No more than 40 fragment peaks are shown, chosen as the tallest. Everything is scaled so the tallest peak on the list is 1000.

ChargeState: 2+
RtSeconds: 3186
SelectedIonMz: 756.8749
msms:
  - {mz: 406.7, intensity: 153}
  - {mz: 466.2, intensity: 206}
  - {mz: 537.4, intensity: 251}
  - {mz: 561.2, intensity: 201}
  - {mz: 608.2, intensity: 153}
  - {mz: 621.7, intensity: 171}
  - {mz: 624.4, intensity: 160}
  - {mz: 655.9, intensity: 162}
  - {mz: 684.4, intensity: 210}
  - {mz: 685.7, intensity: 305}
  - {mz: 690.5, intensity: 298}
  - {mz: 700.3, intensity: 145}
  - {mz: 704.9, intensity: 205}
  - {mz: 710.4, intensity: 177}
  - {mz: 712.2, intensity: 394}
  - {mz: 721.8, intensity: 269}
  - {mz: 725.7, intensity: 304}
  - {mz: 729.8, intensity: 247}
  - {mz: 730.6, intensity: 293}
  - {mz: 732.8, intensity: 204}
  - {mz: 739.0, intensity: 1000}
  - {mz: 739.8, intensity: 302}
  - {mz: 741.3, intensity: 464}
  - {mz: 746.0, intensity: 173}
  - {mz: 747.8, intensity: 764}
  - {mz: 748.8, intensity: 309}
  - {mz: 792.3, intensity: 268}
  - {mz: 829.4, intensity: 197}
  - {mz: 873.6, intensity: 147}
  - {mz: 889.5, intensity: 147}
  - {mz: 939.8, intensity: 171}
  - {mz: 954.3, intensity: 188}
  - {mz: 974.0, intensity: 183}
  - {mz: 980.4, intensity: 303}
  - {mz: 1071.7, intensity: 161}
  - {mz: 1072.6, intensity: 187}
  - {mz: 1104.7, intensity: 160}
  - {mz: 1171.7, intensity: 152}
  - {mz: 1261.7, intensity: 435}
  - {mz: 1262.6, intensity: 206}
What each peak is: 537.4 is y5+; 700.3 is y6+; 829.4 is y7+; 1071.7 is y9+; 721.8 is y13++; 684.4 is b7+; 1261.7 is b12+; 747.8 is parent-H2O++; 1262.6 is b12+ isotope
Shortlist:
* AAAEVNQEYGLDPK[+8.0142] [secure, 99%]
Theoretical neutral mass: 1511.7347 Da | Error: +0.3 ppm | Bond coverage: 6 of 13 | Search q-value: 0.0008 | Protein match: Fumarate hydratase, mitochondrial (Fh, P97807) | Species: Mus musculus | Neutral mass: 1511.735 Da

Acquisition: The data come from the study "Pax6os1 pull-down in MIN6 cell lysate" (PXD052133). The biological material was derived from Mus musculus. The sample: strain: MIN6; material: cell lysate; treatment: RNA pull-down; bait: Pax6os1 (heavy) mixed with Slc16a1 3' UTR control (light). Enzymatic digestion was performed using trypsin. The fragmentation method was CID, and the measurements were made on Orbitrap Fusion. MS2 resolution: low (0.5 m/z tolerance).